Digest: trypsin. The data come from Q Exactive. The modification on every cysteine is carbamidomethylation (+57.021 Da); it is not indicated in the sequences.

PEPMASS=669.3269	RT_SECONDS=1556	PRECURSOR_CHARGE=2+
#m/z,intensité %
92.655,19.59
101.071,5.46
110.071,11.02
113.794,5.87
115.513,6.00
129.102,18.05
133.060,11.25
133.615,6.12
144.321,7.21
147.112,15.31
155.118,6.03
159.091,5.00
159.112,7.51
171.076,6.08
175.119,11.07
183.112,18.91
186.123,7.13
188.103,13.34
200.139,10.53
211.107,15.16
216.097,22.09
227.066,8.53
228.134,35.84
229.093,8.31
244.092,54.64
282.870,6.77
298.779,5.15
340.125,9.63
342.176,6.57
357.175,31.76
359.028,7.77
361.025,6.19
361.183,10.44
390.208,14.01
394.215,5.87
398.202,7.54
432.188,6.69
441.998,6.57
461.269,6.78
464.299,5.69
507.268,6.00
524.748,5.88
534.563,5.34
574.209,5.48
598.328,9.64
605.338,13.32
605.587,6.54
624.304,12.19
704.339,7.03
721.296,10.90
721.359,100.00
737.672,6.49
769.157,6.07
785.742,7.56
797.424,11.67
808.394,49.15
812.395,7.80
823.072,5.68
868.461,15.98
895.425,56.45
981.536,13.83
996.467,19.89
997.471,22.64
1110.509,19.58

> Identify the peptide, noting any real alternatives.
LNNTSSPSFSQR - confident

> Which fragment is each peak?
175.119 [y1], 390.208 [y3], 624.304 [y5], 721.359 [y6], 361.183 [y6(2+)], 808.394 [y7], 895.425 [y8], 996.467 [y9], 1110.509 [y10], 228.134 [b2], 342.176 [b3], 704.339 [y6-17], 211.107 [b2-17], 200.139 [a2], 188.103 [internal-NT-28], 216.097 [internal-NT], 229.093 [internal-NN], 101.071 [imm. Q], 997.471 [y9+i]
Probable co-eluting peptide: DQLLAAQHVQSK (2+, m/z 669.36): 147.112 [y1], 244.092 [b2], 357.175 [b3], 461.269 [y4], 598.328 [y5], 797.424 [y7], 868.461 [y8]